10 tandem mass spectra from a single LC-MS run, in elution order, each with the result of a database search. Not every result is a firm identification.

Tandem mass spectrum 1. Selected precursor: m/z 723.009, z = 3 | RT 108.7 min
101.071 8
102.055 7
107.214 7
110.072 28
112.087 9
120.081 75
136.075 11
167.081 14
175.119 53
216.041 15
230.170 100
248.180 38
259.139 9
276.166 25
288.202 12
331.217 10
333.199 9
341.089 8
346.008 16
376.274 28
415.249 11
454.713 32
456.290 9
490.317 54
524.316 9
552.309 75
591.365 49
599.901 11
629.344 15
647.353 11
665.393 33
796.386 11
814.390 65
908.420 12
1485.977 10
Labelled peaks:
376.274 y1 +K[TMT6plex]
490.317 y2 +N
591.365 y3 +T
415.249 b2 +[TMT6plex]-QG
552.309 b3 +H
665.393 b4 +I
333.199 b4^2
908.420 b5 +Y[Phospho]
454.713 b5^2
524.316 a3
101.071 imm. Q
102.055 imm. E
110.072 imm. H
120.081 imm. F
136.075 imm. Y
216.041 imm. Y(ph)
230.170 whole tag
Proposed peptides: {"[TMT6plex]-QGHIY[Phospho]MEM[Oxidation]NFTNK[TMT6plex]": 0.55, "[TMT6plex]-QGHIY[Phospho]M[Oxidation]EMNFTNK[TMT6plex]": 0.40}
These differ only in where the modification sits.
Protein's organism: Mus musculus

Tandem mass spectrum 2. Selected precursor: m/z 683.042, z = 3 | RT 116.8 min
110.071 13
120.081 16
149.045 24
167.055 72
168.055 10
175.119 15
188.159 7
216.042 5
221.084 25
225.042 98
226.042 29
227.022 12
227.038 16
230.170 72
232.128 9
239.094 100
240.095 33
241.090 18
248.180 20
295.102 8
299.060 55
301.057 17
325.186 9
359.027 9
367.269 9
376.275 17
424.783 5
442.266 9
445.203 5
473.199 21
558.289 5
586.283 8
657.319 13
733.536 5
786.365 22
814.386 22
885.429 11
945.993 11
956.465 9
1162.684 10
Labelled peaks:
376.275 y1 +K[TMT6plex]
733.536 y2 +K[TMT6plex]
367.269 y2^2
424.783 y3^2 +D
1162.684 y7
473.199 b1 +[TMT6plex]-Y[Phospho]
586.283 b2 +L
657.319 b3 +A
786.365 b4 +E
885.429 b5 +V
956.465 b6 +A
445.203 a1
558.289 a2
216.042 imm. Y(ph)
230.170 whole tag
Proposed peptides: {"[TMT6plex]-Y[Phospho]LAEVAAGDDK[TMT6plex]K[TMT6plex]": 0.99}
Elemental formula: C80[13C]12H151N17[15N]3O29P; Calculated mass: 2046.1007 Da; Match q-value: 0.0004; Protein's organism: Mus musculus

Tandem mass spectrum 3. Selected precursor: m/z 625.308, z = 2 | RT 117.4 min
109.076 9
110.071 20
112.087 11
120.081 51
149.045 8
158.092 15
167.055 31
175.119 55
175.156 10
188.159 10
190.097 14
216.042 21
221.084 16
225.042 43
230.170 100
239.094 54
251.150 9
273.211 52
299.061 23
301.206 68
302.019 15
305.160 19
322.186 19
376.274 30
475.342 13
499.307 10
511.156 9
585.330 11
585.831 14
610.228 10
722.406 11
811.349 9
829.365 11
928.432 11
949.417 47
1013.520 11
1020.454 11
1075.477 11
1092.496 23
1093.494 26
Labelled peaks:
175.119 y1 +R
322.186 y2 +F
949.417 y7
301.206 b1 +[TMT6plex]-A
499.307 b3 +PT
829.365 b5 +Y[Phospho]S
928.432 b6 +V
158.092 y1-NH3
305.160 y2-NH3
811.349 b5-H2O
273.211 a1
112.087 imm. R-NH3
120.081 imm. F
216.042 imm. Y(ph)
230.170 whole tag
Proposed peptides: {"[TMT6plex]-APTY[Phospho]SVFR": 0.90}
Elemental formula: C52[13C]4H86N12[15N]O17P; Calculated mass: 1248.6107 Da; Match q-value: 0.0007; Protein's organism: Mus musculus

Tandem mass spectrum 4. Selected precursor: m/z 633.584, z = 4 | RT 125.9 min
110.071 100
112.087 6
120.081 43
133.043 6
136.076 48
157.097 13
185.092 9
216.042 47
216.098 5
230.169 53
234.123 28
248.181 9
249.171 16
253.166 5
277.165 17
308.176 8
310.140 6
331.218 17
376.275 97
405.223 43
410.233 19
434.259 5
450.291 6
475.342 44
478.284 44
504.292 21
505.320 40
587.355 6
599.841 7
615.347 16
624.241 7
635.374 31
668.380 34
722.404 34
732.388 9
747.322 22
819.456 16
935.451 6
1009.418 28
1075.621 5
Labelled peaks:
376.275 y1 +K[TMT6plex]
505.320 y2 +E
253.166 y2^2
668.380 y3 +Y
331.218 b1 +[TMT6plex]-T
478.284 b2 +F
615.347 b3 +H
308.176 b3^2
450.291 a2
587.355 a3
216.098 internal SQ
310.140 internal PPD
110.071 imm. H
112.087 imm. R-NH3
120.081 imm. F
136.076 imm. Y
216.042 imm. Y(ph)
230.169 whole tag
Proposed peptides: {"[TMT6plex]-TFHSQLLRPPDY[Phospho]VYEK[TMT6plex]": 0.65, "[TMT6plex]-TFHS[Phospho]QLLRPPDYVYEK[TMT6plex]": 0.25}
These differ only in where the modification sits.
Protein's organism: Mus musculus

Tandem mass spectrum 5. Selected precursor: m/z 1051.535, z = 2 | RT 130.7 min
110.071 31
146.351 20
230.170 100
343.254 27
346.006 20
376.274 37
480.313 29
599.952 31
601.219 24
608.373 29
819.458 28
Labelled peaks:
376.274 y1 +K[TMT6plex]
819.458 y5
343.254 b1 +[TMT6plex]-L
480.313 b2 +H
608.373 b3 +Q
110.071 imm. H
230.170 whole tag
Proposed peptides: {"[TMT6plex]-LHQVY[Phospho]FDAPSC[Carbamidomethyl]VK[TMT6plex]": 0.90}
Elemental formula: C87[13C]8H147N20[15N]2O27PS; Calculated mass: 2101.0473 Da; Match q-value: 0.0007; Protein's organism: Mus musculus

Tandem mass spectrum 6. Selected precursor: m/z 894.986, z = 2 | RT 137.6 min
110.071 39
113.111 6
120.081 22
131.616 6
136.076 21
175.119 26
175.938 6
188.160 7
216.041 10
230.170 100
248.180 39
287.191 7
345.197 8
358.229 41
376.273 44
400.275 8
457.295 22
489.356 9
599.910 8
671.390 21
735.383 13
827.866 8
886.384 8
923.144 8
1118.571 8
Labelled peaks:
376.273 y1 +K[TMT6plex]
489.356 y2 +I
1118.571 y7
358.229 b1 +[TMT6plex]-Q
457.295 b2 +V
671.390 b4 +VD
136.076 imm. Y
216.041 imm. Y(ph)
230.170 whole tag
Proposed peptides: {"[TMT6plex]-QVVDSAY[Phospho]EVIK[TMT6plex]": 0.95}
Elemental formula: C72[13C]8H132N15[15N]2O26P; Calculated mass: 1787.9476 Da; Protein's organism: Mus musculus

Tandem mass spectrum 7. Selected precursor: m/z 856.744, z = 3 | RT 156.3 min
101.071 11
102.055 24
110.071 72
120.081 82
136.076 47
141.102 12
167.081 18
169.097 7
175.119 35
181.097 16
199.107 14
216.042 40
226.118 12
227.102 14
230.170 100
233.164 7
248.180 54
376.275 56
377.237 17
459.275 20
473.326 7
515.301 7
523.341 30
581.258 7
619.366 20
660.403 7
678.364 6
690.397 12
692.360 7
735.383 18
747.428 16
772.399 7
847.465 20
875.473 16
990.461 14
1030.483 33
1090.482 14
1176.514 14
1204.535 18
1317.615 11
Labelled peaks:
175.119 y1 +R
847.465 y8
1090.482 y9 +Y[Phospho]
1317.615 y11 +NL
377.237 b1 +[TMT6plex]-F
619.366 b3 +IE
690.397 b4 +A
747.428 b5 +G
875.473 b6 +Q
101.071 imm. Q
102.055 imm. E
120.081 imm. F
136.076 imm. Y
216.042 imm. Y(ph)
230.170 whole tag
Proposed peptides: {"[TMT6plex]-FIEAGQFNDNLY[Phospho]GTSIQSVR": 0.90}
Elemental formula: C108[13C]4H172N28[15N]O38P; Calculated mass: 2567.2260 Da; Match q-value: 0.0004; Protein's organism: Mus musculus

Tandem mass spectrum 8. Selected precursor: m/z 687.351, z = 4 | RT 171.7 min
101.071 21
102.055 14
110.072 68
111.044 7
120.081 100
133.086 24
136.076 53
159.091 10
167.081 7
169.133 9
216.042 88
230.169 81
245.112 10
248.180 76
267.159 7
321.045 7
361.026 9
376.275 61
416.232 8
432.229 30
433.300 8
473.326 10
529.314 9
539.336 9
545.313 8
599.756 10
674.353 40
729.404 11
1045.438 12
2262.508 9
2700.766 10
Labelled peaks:
376.275 y1 +K[TMT6plex]
729.404 y4 +SHE
432.229 b2 +[TMT6plex]-SD
545.313 b3 +L
674.353 b4 +E
1045.438 b6 +Y[Phospho]Q
101.071 imm. Q
102.055 imm. E
110.072 imm. H
136.076 imm. Y
216.042 imm. Y(ph)
230.169 whole tag
Proposed peptides: {"[TMT6plex]-SDLEY[Phospho]QLENIQVLYSHEK[TMT6plex]": 0.70, "[TMT6plex]-SDLEYQLENIQVLY[Phospho]SHEK[TMT6plex]": 0.20}
These differ only in where the modification sits.
Protein's organism: Mus musculus

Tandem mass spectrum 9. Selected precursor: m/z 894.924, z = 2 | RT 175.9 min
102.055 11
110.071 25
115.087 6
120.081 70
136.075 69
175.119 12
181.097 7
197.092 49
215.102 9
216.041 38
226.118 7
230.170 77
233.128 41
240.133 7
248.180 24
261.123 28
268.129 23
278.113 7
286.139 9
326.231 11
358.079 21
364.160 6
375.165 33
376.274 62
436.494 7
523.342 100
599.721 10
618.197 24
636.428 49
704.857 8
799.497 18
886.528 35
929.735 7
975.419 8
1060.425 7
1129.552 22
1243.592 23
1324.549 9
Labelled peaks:
376.274 y1 +K[TMT6plex]
523.342 y2 +F
636.428 y3 +I
886.528 y5 +SY
1129.552 y6 +Y[Phospho]
1243.592 y7 +N
215.102 b2 +[Acetyl]-AT
286.139 b3 +A
197.092 b2-H2O
268.129 b3-H2O
233.128 internal PY-CO
261.123 internal PY
278.113 internal YN
358.079 internal NY[Phospho]
375.165 internal PYN
618.197 internal PYNY[Phospho]
120.081 imm. F
136.075 imm. Y
216.041 imm. Y(ph)
230.170 whole tag
Proposed peptides: {"[Acetyl]-ATAPYNY[Phospho]SYIFK[TMT6plex]": 0.99}
Elemental formula: C80[13C]4H119N15[15N]O25P; Calculated mass: 1787.8374 Da; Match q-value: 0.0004; Protein's organism: Mus musculus

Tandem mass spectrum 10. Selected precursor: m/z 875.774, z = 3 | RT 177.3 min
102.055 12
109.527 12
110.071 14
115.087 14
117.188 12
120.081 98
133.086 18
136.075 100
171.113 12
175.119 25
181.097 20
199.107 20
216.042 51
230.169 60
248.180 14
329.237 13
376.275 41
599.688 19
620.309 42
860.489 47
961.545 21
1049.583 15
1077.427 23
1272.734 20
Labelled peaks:
175.119 y1 +R
860.489 y8
961.545 y9 +T
1272.734 y12 +PTL
329.237 b1 +[TMT6plex]-V
620.309 b3 +C[Carbamidomethyl]M
1077.427 b6 +VY[Phospho]D
171.113 internal AV
181.097 internal PT-H2O
199.107 internal PT
136.075 imm. Y
216.042 imm. Y(ph)
230.169 whole tag
Proposed peptides: {"[TMT6plex]-VC[Carbamidomethyl]MVY[Phospho]DLYPTLTPLAVAYAR": 0.90}
Elemental formula: C115[13C]4H187N25[15N]O34PS2; Calculated mass: 2624.2987 Da; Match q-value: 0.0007; Protein's organism: Mus musculus

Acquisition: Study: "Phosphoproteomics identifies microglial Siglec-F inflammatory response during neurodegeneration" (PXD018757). Source organism: Mus musculus. Enzymatic digestion was performed using trypsin. Peptides were fragmented with HCD.